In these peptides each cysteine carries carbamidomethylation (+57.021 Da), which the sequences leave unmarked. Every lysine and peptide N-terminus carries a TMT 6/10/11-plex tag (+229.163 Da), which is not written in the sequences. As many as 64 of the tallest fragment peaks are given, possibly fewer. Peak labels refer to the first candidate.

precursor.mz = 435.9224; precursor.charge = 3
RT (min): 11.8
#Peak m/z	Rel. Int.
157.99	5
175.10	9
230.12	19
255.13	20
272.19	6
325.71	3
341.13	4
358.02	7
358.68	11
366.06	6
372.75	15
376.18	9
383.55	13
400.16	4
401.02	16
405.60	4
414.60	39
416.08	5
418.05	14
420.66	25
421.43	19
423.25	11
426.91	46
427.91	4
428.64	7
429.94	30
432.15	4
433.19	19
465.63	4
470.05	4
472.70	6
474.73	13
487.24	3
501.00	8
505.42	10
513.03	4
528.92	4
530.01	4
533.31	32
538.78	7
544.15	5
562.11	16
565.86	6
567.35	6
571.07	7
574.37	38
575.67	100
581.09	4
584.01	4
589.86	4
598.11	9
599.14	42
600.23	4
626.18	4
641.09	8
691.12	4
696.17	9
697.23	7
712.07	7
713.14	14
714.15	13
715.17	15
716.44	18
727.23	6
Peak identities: y1 = 376.18 | y2 = 433.19 | y3 = 562.11 | b2 = 487.24 | b4++ = 372.75 | precursor-H2O+++ = 429.94
Best match: RTQEEGK
Match confidence: 0.95
PTMs: only the fixed ones | Explained intensity: 11% | Taxon: Mus musculus

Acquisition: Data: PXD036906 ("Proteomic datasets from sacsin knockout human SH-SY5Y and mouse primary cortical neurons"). Species: Mus musculus. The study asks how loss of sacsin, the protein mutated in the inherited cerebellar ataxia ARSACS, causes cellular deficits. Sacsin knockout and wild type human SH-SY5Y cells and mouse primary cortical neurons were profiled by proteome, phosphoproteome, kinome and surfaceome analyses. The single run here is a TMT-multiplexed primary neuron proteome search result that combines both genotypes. Proteins were digested with trypsin. Peptides were fragmented with CID. Fragment tolerance: 0.5 m/z.